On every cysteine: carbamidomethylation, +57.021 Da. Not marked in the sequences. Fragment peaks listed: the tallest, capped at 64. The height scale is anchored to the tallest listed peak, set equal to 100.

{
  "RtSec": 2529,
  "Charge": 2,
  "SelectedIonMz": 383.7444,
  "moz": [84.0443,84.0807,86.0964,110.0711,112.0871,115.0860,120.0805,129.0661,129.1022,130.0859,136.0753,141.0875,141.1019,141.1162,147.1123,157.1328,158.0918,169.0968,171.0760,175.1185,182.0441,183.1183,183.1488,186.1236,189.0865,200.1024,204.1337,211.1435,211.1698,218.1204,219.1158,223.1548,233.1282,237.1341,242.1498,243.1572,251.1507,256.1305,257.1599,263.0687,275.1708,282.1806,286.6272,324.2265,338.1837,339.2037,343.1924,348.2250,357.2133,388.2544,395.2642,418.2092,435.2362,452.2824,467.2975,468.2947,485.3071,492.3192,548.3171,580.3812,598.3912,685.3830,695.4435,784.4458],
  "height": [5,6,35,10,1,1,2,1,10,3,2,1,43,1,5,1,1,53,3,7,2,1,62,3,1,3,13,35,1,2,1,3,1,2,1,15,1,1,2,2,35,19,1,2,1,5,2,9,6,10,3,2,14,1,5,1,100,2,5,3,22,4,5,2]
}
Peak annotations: {"y1": 147.11, "y2": 204.13, "y3": 275.17, "y4": 388.25, "y5": 485.31, "y5(2+)": 243.16, "y6": 598.39, "y7": 695.44, "y7(2+)": 348.23, "b2": 169.10, "b3": 282.18, "b5": 492.32, "y1-H2O": 129.10, "y1-NH3": 130.09, "y2-H2O": 186.12, "y3-H2O": 257.16, "a2": 141.10, "int(AG)": 129.07, "int(PL-CO)": 183.15, "int(PL)": 211.14, "int(LAG)": 242.15, "int(LPL)": 324.23, "int(PLAG)": 339.20, "int(LPLA)": 395.26, "immonium K-NH3": 84.08, "immonium L/I": 86.10}
Assignment: APLPLAGK 99%
Modified residues: none
Elemental formula: C36H63N9O9
Bond coverage: 7 of 7
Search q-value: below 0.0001
Organism: Cupriavidus metallidurans
Measured neutral mass: 765.474 Da

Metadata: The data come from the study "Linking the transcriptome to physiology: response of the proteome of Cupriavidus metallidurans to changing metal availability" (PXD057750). organism=Cupriavidus metallidurans CH34. The sample: medium: Tris-buffered mineral salt medium with sodium gluconate. Digestion of the proteins employed trypsin. The peptide ions were fragmented by HCD; the mass spectrometer was Orbitrap Exploris 480.